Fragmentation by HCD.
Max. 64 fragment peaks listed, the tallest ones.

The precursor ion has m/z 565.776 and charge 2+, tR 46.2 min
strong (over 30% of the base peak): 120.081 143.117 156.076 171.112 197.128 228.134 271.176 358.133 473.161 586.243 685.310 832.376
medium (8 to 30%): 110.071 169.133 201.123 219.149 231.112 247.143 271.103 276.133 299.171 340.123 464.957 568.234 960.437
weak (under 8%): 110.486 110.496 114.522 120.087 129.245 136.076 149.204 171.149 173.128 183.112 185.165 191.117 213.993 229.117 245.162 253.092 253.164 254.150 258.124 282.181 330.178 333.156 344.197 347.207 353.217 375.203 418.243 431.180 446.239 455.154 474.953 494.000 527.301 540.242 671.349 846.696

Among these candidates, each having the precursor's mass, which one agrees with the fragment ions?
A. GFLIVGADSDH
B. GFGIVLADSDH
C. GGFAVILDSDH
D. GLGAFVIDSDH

Answer: D

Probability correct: 0.99
Explained peaks: y1 = 156.08; y2 = 271.10; y3 = 358.13; y4 = 473.16; y5 = 586.24; y6 = 685.31; y7 = 832.38; y9 = 960.44; b2 = 171.11; b3 = 228.13; b4 = 299.17; b5 = 446.24; y2-H2O = 253.09; y3-H2O = 340.12; y4-H2O = 455.15; y5-H2O = 568.23; b6-H2O = 527.30; a2 = 143.12; a4 = 271.18; a5 = 418.24; internal-ID-CO = 201.12; internal-FV-CO = 219.15; internal-ID = 229.12; internal-FV = 247.14; internal-GAF = 276.13; internal-GAFV = 375.20; immonium H = 110.07; immonium F = 120.08